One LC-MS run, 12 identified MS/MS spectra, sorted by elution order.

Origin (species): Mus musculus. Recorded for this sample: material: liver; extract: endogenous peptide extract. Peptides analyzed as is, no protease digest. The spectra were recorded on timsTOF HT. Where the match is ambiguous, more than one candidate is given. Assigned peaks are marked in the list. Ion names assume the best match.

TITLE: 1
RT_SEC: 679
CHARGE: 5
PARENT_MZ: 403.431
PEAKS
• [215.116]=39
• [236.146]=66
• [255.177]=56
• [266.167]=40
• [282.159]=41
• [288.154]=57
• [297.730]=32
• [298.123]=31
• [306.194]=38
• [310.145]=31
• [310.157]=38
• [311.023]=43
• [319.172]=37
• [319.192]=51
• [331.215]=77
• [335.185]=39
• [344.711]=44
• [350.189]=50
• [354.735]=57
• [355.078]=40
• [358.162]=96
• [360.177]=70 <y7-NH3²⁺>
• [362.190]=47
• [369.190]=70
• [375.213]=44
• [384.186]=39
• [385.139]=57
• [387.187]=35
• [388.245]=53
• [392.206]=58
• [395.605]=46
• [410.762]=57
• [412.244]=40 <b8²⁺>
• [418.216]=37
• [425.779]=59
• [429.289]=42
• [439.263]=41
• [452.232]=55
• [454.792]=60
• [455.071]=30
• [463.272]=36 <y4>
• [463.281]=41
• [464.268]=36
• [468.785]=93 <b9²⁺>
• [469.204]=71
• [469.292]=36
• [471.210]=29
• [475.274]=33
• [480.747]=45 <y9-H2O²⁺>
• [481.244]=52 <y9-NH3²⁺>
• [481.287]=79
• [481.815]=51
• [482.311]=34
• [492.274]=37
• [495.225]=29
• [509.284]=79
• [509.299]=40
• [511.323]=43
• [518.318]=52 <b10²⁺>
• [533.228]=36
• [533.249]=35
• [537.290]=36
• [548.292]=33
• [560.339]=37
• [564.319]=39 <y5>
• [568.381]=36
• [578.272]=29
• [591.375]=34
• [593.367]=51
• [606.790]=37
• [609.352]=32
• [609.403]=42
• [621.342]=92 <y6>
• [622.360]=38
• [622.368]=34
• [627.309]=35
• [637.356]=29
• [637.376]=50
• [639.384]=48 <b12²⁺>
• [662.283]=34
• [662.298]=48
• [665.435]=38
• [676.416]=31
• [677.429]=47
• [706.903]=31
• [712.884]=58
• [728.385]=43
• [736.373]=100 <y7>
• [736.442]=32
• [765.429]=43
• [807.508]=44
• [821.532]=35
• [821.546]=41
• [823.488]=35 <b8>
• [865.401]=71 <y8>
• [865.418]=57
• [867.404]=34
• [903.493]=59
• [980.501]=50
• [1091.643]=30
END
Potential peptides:
1. SVKAKTAHIVLEDGTKMKG	probable, 90%
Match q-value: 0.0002 | Taxon: Mus musculus

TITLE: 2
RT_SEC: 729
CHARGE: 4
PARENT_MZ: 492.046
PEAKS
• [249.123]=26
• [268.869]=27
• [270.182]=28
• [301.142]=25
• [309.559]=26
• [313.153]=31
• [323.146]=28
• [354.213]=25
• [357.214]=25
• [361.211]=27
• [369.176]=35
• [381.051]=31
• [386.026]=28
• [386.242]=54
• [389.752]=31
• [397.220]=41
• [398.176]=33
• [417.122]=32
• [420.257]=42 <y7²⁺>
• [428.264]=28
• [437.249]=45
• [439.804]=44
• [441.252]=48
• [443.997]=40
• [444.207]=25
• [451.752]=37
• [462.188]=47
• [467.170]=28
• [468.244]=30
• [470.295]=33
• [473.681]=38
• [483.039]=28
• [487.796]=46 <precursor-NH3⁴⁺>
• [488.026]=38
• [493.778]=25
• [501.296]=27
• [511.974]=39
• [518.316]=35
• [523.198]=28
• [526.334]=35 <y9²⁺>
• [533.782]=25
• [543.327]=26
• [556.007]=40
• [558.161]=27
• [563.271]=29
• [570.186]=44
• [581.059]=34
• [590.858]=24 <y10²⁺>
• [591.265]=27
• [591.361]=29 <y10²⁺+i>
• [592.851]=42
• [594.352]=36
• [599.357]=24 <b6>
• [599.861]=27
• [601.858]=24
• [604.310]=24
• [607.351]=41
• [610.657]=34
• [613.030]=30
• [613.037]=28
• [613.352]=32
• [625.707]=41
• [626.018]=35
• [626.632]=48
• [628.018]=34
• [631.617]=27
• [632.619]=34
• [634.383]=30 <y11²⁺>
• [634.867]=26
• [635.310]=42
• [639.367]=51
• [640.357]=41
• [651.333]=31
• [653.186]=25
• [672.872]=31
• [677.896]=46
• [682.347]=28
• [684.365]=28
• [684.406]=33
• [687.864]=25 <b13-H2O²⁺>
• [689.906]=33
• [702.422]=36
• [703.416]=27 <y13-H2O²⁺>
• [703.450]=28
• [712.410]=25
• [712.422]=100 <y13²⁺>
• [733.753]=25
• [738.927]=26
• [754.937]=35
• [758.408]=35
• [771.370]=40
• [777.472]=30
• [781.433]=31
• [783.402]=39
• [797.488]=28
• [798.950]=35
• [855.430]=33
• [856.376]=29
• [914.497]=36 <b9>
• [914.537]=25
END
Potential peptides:
1. GKDIKGVSEIVHEGKKIK	probable, 90%
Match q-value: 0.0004 | Taxon: Mus musculus

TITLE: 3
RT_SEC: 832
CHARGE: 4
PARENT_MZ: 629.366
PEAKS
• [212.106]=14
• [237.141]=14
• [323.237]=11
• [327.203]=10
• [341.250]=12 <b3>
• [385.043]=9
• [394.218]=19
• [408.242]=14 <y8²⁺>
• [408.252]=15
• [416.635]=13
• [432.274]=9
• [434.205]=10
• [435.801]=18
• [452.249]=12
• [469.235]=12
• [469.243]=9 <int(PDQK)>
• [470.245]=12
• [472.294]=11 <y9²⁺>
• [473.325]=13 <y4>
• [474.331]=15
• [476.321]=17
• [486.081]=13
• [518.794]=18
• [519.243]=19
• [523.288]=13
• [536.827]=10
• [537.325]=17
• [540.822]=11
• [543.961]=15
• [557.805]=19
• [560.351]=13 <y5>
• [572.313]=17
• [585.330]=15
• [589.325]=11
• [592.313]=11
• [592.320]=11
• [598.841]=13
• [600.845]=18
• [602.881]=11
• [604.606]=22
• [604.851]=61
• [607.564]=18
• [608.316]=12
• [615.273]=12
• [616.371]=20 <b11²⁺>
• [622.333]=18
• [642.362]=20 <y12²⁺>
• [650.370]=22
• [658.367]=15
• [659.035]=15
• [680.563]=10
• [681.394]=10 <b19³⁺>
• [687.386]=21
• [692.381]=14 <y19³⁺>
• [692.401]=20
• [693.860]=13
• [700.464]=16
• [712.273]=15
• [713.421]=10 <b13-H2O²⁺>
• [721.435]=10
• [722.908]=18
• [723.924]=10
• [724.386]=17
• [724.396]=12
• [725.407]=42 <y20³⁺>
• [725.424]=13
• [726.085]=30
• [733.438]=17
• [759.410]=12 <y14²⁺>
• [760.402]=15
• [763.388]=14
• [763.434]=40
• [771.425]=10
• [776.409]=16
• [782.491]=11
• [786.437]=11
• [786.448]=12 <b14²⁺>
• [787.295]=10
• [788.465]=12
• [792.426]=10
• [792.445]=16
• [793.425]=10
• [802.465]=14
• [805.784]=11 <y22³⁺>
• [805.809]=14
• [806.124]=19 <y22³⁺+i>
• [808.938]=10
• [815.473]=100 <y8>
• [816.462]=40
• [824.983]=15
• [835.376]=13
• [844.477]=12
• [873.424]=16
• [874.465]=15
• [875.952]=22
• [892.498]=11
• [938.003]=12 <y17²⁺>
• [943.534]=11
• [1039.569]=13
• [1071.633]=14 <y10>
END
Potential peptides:
1. VKIVTVKTQAYPDQKPGTSGLRK	confident, 99%
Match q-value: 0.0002 | Taxon: Mus musculus

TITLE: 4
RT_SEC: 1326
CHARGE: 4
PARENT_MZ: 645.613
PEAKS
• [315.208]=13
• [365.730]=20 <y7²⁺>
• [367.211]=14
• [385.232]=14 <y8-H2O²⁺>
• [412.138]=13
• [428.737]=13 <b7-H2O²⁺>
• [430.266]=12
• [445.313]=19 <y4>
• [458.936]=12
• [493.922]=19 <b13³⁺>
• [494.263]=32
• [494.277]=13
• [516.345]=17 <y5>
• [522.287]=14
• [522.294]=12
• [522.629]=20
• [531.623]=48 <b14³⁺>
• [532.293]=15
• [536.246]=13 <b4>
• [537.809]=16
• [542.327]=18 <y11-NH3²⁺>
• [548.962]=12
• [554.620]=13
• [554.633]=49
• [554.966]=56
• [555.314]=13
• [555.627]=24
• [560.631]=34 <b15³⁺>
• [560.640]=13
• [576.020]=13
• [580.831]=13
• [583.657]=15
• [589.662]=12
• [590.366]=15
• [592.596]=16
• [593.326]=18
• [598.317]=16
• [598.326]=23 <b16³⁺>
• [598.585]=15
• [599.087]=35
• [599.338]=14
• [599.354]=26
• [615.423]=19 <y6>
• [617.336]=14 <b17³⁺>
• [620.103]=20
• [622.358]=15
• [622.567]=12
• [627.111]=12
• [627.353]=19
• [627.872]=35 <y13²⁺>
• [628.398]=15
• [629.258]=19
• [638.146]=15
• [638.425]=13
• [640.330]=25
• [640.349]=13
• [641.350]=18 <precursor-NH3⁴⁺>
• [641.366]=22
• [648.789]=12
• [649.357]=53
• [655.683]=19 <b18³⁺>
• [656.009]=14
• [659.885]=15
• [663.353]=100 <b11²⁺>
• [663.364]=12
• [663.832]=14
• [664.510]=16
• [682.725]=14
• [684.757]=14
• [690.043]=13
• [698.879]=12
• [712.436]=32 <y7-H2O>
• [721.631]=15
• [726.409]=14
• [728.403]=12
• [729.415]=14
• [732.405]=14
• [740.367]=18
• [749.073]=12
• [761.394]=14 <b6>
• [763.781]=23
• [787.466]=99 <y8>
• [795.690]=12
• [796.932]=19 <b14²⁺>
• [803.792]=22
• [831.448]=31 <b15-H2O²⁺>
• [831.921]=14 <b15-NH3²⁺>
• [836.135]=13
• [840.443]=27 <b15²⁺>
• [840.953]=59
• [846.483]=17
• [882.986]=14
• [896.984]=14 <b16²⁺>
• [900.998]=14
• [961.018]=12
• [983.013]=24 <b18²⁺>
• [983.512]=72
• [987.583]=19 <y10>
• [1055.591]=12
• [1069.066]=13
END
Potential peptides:
1. SEYRPKIKGEHPGLSIGDVAKKLG	probable, 90%
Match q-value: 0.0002 | Taxon: Mus musculus

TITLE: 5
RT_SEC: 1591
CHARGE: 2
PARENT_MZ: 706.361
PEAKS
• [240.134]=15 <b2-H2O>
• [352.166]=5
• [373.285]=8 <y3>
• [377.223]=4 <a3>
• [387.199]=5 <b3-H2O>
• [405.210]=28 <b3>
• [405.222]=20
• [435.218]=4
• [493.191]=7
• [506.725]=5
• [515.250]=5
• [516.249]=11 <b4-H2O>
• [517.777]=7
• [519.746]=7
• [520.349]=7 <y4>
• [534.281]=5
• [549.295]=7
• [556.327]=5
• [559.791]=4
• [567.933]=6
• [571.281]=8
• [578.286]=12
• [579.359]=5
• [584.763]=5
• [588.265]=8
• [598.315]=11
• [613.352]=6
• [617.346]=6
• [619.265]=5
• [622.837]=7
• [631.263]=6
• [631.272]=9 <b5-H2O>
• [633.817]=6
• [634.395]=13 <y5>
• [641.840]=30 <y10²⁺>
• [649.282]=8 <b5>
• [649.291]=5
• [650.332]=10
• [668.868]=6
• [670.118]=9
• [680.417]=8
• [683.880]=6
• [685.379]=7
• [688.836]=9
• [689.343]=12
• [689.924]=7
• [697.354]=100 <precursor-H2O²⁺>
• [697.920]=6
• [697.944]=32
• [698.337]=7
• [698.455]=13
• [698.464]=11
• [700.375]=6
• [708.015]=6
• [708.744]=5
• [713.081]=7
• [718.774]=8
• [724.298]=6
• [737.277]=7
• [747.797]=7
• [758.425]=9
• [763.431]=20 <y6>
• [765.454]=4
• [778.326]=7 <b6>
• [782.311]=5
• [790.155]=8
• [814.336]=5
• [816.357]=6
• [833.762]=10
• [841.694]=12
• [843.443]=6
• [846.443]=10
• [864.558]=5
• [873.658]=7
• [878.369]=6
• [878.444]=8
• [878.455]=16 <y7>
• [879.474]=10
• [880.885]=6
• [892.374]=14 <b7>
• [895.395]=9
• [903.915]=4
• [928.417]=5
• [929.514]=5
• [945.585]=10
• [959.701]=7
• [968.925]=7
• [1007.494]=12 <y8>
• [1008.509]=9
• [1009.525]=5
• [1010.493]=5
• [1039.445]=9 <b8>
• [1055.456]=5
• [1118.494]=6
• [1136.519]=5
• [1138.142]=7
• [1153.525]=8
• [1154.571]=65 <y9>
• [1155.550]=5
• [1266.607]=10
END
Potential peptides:
1. EKFEDENFILK	confident, 99%
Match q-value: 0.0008 | Taxon: Mus musculus

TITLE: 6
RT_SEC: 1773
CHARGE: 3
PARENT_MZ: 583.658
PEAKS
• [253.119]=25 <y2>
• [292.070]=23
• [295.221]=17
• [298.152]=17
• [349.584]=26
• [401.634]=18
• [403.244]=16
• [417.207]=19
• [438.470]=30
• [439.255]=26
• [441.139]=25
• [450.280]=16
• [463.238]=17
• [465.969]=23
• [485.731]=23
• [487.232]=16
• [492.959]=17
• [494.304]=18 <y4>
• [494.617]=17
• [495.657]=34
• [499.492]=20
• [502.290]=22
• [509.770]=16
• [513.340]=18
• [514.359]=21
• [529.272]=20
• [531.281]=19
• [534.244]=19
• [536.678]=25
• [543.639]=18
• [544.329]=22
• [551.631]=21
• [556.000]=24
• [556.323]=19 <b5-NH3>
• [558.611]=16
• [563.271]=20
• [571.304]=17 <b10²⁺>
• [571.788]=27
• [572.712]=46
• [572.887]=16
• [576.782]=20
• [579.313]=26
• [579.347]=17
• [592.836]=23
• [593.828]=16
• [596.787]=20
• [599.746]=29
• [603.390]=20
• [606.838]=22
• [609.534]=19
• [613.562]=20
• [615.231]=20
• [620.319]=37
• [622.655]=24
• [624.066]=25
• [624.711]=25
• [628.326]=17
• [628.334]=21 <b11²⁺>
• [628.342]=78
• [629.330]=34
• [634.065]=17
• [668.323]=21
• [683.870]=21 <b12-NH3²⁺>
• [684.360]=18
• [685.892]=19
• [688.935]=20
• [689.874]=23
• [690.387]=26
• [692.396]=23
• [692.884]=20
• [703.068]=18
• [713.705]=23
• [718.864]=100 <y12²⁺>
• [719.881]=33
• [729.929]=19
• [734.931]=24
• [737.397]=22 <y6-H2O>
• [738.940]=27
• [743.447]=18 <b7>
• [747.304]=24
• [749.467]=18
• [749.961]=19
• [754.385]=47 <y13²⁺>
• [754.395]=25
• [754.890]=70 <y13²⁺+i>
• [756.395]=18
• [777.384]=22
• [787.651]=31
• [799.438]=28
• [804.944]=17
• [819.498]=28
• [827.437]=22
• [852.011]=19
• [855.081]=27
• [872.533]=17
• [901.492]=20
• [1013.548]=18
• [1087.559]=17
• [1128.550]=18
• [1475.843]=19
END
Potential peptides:
1. KIAPYVAHNFNKLFS	probable, 90%
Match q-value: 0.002

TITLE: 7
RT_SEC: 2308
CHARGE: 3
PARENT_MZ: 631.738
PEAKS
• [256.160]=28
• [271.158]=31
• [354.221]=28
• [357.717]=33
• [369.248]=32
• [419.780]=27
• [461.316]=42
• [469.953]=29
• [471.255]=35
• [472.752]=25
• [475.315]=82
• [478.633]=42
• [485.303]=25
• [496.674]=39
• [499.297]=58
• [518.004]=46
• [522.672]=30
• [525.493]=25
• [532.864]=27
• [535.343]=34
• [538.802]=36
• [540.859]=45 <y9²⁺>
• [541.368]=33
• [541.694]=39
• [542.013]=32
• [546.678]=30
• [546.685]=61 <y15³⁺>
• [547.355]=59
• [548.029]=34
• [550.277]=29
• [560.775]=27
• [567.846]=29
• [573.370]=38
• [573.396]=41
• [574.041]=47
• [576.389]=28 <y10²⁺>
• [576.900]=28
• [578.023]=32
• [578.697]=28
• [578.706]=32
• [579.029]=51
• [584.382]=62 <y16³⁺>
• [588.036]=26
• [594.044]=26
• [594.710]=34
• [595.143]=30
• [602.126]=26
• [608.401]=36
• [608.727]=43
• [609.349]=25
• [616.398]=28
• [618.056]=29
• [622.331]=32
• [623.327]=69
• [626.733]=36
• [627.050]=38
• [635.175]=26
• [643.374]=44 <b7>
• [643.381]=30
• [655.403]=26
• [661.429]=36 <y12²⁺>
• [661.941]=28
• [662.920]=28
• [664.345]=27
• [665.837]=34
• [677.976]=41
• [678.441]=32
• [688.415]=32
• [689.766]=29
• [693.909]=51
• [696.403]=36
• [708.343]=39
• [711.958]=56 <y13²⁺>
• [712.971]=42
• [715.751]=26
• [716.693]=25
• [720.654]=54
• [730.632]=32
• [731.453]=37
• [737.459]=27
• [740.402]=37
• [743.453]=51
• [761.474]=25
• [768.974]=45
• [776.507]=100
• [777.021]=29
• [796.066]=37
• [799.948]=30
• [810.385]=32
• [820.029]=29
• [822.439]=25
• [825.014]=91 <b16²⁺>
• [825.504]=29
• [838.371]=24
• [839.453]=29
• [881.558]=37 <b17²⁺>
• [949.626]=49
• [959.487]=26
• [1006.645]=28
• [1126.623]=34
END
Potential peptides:
1. AAISKTAVAPIERVKLLL	probable, 90%
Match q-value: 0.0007 | Taxon: Mus musculus

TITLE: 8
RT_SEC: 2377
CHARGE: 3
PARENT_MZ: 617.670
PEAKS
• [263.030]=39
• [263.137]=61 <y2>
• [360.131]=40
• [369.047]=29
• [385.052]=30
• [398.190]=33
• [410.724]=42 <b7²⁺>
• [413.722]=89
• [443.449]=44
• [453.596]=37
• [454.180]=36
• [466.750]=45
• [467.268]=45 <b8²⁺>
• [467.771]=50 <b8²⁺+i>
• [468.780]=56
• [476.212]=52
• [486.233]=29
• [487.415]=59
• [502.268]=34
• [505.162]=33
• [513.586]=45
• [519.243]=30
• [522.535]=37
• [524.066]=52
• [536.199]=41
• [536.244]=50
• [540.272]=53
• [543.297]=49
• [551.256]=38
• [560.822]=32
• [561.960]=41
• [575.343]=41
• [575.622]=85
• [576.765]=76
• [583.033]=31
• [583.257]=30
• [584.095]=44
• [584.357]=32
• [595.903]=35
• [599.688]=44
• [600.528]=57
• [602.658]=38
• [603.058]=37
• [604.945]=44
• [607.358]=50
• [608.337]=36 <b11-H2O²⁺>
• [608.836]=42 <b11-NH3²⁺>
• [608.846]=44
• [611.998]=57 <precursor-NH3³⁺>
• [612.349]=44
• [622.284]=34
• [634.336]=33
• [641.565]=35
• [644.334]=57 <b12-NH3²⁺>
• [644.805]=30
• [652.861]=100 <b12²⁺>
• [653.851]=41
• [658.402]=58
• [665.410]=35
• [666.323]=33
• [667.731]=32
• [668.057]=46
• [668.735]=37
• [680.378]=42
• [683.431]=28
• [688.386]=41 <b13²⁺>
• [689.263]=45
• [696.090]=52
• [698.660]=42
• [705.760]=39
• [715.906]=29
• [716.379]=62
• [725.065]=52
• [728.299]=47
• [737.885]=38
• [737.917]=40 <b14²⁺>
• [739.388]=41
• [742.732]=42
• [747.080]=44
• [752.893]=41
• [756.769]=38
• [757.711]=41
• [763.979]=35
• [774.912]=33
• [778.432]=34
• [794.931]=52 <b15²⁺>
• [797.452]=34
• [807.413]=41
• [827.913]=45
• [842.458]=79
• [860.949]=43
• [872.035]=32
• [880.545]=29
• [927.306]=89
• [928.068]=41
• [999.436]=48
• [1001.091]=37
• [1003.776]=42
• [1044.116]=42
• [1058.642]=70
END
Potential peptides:
1. RHQGIDILVSNAAVNPF	probable, 90%
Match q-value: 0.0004 | Taxon: Mus musculus

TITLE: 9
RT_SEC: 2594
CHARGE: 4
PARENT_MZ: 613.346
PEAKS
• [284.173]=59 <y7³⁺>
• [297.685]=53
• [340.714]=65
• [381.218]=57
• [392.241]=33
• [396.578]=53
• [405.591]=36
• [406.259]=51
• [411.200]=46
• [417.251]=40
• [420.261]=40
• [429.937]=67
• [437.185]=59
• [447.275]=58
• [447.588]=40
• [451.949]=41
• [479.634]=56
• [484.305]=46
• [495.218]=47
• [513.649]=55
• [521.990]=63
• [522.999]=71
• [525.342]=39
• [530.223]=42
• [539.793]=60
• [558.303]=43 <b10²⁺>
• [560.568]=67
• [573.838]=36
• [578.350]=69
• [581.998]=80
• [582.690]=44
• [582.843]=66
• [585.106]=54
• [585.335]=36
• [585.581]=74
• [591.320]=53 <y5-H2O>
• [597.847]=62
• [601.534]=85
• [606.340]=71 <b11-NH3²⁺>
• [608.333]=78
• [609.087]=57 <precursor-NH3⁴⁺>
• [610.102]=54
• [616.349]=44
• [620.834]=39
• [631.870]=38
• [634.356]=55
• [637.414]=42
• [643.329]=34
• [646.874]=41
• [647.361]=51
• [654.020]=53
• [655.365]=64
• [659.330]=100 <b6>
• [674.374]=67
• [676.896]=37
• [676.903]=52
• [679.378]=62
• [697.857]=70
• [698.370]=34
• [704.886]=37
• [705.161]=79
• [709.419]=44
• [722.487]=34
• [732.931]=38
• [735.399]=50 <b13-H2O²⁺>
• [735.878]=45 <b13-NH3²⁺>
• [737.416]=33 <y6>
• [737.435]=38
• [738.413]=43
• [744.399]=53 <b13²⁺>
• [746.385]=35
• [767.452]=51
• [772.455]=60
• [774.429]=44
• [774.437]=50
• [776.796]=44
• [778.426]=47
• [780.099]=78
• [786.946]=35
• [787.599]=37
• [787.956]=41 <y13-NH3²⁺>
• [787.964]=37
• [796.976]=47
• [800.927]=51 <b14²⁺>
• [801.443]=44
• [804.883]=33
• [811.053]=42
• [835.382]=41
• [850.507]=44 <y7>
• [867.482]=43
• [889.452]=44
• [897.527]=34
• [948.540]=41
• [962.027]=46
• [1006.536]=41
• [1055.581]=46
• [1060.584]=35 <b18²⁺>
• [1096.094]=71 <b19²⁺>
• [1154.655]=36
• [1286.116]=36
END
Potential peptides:
1. ARGNIM(ox)LSQKLQMILKDYAKL	probable, 85%
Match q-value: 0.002 | Taxon: Mus musculus

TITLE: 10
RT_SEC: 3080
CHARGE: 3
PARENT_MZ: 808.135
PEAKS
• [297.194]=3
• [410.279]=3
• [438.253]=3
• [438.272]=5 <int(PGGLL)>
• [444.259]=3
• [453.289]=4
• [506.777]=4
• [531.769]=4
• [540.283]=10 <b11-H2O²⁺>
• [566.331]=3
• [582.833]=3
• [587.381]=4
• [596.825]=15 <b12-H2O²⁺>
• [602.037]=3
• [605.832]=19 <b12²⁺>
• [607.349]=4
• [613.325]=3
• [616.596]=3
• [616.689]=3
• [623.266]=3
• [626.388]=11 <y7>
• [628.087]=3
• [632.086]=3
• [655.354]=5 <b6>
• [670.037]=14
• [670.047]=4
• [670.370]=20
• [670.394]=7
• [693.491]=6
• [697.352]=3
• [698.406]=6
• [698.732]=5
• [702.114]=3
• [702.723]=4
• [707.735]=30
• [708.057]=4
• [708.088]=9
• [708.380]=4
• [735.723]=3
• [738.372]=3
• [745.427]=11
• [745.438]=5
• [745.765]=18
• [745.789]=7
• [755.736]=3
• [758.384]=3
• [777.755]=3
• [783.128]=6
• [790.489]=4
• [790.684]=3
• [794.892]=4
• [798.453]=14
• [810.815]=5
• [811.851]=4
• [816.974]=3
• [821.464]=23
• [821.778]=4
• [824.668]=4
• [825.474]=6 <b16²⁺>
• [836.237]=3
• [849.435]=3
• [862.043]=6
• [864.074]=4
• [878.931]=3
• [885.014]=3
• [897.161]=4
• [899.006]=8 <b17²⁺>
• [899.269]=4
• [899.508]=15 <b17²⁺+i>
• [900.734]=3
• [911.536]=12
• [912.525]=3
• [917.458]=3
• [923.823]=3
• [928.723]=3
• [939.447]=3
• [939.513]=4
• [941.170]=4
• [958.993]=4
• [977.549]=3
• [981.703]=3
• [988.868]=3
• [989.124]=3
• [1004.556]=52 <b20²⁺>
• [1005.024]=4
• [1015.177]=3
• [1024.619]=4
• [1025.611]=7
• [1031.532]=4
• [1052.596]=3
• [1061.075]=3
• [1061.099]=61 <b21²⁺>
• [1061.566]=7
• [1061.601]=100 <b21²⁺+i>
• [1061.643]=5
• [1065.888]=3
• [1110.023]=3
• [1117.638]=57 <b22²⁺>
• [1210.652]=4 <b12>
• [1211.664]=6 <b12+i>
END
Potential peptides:
1. ARALNEGGLQSIPKLTFPGGLLIG	probable, 90%
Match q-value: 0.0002 | Taxon: Mus musculus

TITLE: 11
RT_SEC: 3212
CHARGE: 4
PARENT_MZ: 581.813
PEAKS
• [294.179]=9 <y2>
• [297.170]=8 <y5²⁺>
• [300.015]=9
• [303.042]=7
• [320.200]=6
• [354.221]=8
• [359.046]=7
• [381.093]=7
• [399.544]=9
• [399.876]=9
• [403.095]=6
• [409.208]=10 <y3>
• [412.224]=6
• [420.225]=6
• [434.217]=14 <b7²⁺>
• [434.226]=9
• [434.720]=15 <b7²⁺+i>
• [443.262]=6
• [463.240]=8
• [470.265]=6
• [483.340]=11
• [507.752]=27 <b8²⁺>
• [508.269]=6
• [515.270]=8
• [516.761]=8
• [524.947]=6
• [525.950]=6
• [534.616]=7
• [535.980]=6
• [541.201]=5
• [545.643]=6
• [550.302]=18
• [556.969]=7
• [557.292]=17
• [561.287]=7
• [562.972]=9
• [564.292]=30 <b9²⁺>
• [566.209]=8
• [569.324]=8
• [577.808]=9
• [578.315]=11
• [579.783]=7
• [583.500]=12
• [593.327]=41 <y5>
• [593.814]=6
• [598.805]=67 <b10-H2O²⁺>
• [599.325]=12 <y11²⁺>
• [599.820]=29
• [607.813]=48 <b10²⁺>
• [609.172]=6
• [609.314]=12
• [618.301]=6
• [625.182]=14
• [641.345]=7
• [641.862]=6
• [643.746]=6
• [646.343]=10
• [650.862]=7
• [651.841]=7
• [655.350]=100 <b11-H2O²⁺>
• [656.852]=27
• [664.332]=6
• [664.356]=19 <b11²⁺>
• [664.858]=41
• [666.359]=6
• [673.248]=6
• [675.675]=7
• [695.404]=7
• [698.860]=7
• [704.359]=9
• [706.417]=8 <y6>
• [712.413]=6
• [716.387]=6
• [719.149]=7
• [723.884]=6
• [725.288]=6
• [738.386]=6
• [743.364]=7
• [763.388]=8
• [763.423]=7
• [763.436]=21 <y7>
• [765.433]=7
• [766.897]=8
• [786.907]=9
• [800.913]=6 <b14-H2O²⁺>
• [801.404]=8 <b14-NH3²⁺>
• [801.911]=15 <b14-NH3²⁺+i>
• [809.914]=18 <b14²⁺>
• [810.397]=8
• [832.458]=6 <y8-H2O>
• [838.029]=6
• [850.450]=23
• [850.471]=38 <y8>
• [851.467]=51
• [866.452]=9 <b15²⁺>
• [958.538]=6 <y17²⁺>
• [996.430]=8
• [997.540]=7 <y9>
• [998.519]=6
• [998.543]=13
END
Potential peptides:
1. RDHHAHLFLSIFSGILADFK	confident, 99%
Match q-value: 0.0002 | Taxon: Mus musculus

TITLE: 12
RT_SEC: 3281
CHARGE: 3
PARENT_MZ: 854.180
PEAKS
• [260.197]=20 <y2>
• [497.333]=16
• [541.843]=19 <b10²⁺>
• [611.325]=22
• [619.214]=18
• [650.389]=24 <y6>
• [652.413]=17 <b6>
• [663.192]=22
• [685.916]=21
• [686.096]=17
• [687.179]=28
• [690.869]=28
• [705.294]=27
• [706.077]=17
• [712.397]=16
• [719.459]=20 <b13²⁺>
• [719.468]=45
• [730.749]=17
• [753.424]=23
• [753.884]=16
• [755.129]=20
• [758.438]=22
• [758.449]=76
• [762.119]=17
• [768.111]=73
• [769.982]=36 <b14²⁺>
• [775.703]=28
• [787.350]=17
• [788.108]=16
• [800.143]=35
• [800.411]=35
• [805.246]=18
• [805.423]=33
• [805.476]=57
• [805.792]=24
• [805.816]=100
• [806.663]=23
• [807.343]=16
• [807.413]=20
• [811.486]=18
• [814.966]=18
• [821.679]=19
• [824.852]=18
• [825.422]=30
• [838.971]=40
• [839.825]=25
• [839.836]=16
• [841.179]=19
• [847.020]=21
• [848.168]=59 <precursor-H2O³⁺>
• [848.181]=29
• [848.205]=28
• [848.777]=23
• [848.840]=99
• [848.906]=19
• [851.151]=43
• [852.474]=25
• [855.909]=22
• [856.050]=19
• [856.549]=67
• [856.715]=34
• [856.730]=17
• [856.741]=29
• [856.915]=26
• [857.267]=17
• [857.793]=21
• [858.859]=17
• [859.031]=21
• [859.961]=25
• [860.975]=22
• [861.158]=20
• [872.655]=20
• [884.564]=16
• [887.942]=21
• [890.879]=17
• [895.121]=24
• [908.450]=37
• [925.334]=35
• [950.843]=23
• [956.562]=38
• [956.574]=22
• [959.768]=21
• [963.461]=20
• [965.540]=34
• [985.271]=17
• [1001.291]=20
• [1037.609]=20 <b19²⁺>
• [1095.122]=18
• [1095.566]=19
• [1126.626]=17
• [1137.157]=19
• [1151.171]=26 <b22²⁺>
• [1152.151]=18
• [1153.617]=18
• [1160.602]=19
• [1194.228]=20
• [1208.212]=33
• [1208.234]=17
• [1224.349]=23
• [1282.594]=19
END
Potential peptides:
1. (ac)-ALLRGVFIVAAKRTPFGAYGGLLK	probable, 90%
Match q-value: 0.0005 | Taxon: Mus musculus